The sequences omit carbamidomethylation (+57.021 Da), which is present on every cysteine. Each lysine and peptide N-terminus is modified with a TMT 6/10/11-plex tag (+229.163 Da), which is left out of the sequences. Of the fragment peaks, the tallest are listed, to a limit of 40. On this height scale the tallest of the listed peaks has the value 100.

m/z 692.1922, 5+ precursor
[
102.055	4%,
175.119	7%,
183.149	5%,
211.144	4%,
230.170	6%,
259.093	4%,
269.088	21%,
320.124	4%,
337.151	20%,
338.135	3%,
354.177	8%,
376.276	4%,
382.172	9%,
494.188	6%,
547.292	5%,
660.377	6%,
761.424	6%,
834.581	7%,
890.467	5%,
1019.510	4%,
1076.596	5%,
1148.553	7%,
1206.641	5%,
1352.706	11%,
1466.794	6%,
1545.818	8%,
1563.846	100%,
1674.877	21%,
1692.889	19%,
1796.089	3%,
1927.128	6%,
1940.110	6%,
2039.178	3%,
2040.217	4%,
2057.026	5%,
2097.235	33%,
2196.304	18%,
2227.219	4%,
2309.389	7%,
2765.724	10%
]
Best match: SETITEEELVGLMNKFVEDTKK
Conf.: firm, 99%
Formula: C142[13C]16H262N30[15N]4O48S | Precursor mass error: +0.0 ppm | Cleavages seen: 13 of 21 | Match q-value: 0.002 | From protein: Carbonyl reductase [NADPH] 1 (CBR1, P16152) | Measured neutral mass: 3455.925 Da
Marked peaks:
376.276	y1
834.581	y3
1796.089	y9
1927.128	y10
2040.217	y11
2097.235	y12
2196.304	y13
2309.389	y14
547.292	b3
660.377	b4
761.424	b5
890.467	b6
1019.510	b7
1148.553	b8
102.055	imm(E)
230.170	whole tag

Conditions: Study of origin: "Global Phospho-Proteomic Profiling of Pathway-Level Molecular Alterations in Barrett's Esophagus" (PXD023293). Source species: Homo sapiens. Experimental condition: material: esophageal biopsy; multiplexed: Barrett's esophagus, paired adjacent normal and non-Barrett's control biopsies. Protease: trypsin. What were the spectra measured on? Q Exactive HF-X. Charge deconvolution was applied to those fragments whose charge was readable.